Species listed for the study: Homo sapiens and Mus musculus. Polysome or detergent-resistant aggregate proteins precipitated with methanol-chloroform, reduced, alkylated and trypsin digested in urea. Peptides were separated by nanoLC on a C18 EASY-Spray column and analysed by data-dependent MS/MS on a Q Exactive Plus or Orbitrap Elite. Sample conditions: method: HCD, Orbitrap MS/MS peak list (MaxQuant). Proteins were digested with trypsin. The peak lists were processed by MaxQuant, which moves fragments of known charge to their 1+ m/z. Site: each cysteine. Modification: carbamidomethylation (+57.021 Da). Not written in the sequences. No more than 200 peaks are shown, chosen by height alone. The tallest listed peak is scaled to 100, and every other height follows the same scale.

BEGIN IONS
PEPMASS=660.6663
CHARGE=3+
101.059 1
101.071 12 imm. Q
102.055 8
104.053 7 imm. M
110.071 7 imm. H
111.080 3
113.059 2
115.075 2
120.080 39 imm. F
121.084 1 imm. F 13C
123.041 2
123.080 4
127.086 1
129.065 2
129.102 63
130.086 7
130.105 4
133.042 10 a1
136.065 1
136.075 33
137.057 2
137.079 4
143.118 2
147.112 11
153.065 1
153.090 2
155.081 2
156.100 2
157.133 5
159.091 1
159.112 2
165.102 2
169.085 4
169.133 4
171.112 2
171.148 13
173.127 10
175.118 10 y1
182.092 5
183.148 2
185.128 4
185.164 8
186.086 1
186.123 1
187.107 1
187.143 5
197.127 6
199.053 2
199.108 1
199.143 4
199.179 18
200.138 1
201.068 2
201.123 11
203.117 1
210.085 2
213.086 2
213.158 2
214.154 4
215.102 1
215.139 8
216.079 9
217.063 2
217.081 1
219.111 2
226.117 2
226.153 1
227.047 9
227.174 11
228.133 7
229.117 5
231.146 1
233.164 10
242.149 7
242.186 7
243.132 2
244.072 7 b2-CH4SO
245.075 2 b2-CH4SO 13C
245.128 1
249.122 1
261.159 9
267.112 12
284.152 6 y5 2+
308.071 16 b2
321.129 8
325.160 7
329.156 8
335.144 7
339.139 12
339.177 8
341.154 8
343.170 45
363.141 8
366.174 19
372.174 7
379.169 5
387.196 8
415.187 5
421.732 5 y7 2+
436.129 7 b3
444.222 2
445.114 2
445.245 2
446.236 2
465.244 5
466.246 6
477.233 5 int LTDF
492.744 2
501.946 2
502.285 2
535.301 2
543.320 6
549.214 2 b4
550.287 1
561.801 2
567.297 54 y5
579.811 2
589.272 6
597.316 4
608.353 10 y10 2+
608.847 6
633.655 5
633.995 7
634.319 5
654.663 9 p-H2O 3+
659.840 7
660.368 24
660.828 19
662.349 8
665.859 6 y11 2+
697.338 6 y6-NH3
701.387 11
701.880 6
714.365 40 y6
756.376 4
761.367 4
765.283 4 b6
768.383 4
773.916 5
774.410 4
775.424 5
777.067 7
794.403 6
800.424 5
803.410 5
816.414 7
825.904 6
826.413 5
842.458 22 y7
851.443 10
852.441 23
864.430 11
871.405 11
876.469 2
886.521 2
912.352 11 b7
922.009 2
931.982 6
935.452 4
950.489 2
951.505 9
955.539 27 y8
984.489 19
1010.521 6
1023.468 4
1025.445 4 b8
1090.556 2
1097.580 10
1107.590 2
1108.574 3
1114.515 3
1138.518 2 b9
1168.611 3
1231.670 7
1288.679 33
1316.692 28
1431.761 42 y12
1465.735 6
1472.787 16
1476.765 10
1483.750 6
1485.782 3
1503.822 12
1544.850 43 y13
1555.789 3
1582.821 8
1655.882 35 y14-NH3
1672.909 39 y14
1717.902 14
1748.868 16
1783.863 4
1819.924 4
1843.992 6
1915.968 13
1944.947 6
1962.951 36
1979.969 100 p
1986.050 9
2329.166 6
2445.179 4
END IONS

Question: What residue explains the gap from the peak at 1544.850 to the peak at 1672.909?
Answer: Gap 128.059: glutamine (Q), residue mass 128.059.

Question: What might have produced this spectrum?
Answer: CM(+15.99)QLTDFILKFPHSAR, almost certain